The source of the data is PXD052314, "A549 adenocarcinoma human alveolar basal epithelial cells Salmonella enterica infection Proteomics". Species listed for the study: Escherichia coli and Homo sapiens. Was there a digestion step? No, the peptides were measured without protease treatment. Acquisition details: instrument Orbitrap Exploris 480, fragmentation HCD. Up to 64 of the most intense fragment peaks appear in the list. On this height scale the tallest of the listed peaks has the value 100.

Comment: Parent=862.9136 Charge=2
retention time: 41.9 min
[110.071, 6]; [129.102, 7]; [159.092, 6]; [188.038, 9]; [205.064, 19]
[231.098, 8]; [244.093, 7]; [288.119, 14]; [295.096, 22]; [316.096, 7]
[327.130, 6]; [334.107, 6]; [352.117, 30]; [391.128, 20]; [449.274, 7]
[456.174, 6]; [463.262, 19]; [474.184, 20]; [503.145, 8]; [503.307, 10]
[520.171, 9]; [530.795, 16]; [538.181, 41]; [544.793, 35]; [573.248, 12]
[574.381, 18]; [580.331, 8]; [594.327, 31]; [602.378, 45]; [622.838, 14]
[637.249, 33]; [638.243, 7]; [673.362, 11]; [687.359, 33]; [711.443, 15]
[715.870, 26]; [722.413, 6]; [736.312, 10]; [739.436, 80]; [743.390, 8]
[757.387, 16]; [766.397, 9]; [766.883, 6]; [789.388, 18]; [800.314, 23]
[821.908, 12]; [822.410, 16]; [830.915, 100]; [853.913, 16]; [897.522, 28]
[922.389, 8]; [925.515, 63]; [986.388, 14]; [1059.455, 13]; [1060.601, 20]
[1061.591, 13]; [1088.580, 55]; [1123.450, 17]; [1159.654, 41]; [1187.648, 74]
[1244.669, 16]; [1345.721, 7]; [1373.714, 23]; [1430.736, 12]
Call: KRAFVHWYVGEGM(ox)E, 99%
Mods: oxidation on M13 | Precursor error: -0.8 ppm | Intensity explained: 86% | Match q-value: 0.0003 | Measured neutral mass: 1723.813 Da | Order taken from the database: K1-F4
Peak assignments:
110.071 → imm H
159.092 → imm W
205.064 → int(GM(ox))
231.098 → y2-CH4SO
244.093 → int(GEG)
288.119 → y3-CH4SO
295.096 → y2
334.107 → y3-H2O
352.117 → y3
391.128 → int(GEGM(ox))
463.262 → b7++
474.184 → y5-CH4SO
503.307 → b4
520.171 → y5-H2O
538.181 → y5
544.793 → b8++
573.248 → y6-CH4SO
574.381 → a5
594.327 → b9++
602.378 → b5
622.838 → b10++
637.249 → y6
687.359 → b11++
711.443 → a6
715.870 → b12++
722.413 → b6-NH3
736.312 → y7-CH4SO
739.436 → b6
789.388 → b13++
800.314 → y7
830.915 → precursor-CH4SO++
853.913 → precursor-H2O++
897.522 → a7
922.389 → y8-CH4SO
925.515 → b7
986.388 → y8
1059.455 → y9-CH4SO
1088.580 → b8
1123.450 → y9
1159.654 → a9
1187.648 → b9
1244.669 → b10
1345.721 → a11
1373.714 → b11
1430.736 → b12